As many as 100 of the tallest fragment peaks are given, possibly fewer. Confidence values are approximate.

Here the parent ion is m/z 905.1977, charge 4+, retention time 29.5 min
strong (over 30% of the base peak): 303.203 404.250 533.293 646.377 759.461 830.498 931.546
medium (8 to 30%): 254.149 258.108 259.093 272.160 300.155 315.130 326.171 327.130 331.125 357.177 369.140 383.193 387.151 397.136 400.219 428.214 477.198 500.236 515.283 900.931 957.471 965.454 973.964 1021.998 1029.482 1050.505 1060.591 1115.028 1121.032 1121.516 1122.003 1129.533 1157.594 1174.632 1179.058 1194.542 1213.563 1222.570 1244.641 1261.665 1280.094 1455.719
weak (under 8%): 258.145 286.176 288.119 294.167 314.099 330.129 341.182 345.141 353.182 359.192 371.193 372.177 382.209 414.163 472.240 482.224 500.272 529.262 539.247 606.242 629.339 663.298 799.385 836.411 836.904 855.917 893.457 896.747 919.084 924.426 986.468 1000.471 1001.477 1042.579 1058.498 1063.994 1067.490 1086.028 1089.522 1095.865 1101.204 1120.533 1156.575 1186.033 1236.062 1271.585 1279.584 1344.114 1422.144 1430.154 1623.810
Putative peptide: GEIGAEELYSIHRPAPSYEEQSNETALLETGVK
Est. probability: 99%
Lower-ranked matches: -
Formula: C157H245N41O57
Monoisotopic mass: 3616.7533 Da
Share of listed intensity explained: 72%
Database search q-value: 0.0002
Source protein: ATP synthase subunit beta (atpD, A0A191W7F8)
Organism: Vibrio anguillarum
Measured neutral mass: 3616.762 Da
Residues whose order the peaks leave open: G1-I3, E6-L8, Y9-R13, P14-A15, P16-E19, G31-K33
Peak annotations: 303.203 y3 | 404.250 y4 | 533.293 y5 | 646.377 y6 | 759.461 y7 | 830.498 y8 | 931.546 y9 | 1060.591 y10 | 1174.632 y11 | 1261.665 y12 | 300.155 b3 | 357.177 b4 | 428.214 b5 | 799.385 b8 | 1455.719 b13 | 1623.810 b15 | 1050.505 b19^2 | 1115.028 b20^2 | 1179.058 b21^2 | 1222.570 b22^2 | 1279.584 b23^2 | 1344.114 b24^2 | 1430.154 b26^2 | 286.176 y3-NH3 | 515.283 y5-H2O | 258.145 y5-H2O^2 | 1042.579 y10-H2O | 1244.641 y12-NH3 | 539.247 b6-H2O | 1213.563 b22-H2O^2 | 272.160 a3 | 400.219 a5 | 900.931 p-NH3^4 | 258.108 internal EQ | 259.093 internal EE | 288.119 internal ETG | 294.167 internal HR | 327.130 internal EQS-H2O | 330.129 internal AEE | 331.125 internal SNE | 345.141 internal EQS | 353.182 internal PAPS | 369.140 internal EEQ-H2O | 371.193 internal EIGA | 372.177 internal EEL | 387.151 internal EEQ | 477.198 internal PSYE | 606.242 internal PSYEE | 1280.094 b23^2 13C

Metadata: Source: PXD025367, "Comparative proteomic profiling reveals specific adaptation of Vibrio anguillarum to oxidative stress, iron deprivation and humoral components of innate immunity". Organism(s): Vibrio anguillarum. The sample was digested using trypsin. Acquired on Q Exactive with HCD.